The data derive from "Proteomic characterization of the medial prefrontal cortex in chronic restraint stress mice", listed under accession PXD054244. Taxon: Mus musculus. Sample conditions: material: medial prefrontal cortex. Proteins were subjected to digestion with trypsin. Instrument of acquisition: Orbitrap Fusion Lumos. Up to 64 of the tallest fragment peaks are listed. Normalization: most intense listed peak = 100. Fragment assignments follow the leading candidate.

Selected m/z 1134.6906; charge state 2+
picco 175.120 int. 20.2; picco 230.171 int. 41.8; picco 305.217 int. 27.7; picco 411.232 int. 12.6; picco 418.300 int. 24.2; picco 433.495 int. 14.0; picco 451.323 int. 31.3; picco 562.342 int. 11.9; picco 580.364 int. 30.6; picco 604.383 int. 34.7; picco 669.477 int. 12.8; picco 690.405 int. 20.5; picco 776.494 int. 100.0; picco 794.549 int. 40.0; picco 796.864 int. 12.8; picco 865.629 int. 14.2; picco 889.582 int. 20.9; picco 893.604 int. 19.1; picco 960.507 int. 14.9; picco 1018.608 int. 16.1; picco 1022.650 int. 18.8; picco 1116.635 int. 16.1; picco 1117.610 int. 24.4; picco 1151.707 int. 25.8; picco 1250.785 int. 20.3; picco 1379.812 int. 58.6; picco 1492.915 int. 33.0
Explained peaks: [(451.323, "y1+ +K(+304.21)"), (580.364, "y2+ +E"), (776.494, "y4+ +PV"), (889.582, "y5+ +L"), (1018.608, "y6+ +E"), (794.549, "b2+ +(+304.21)-GK(+304.21)"), (893.604, "b3+ +V"), (1022.650, "b4+ +E"), (1151.707, "b5+ +E"), (1250.785, "b6+ +V"), (1379.812, "b7+ +E"), (690.405, "b7++"), (1492.915, "b8+ +L"), (562.342, "y2-H2O+"), (865.629, "a3+"), (305.217, "tag ion")]
Suggested sequence: (+304.21)-GK(+304.21)VEEVELPVEK(+304.21), probability 99%
Modifications: a TMTpro tag on the N-terminus, a TMTpro tag on K2 and a TMTpro tag on K12
Formula: C84[13C]21H177N17[15N]6O30
Calculated mass: 2267.3558 Da
Precursor mass error: +4.8 ppm
Share of listed intensity explained: 68%
Bond coverage: 9 of 11
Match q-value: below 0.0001
Measured neutral mass: 2267.367 Da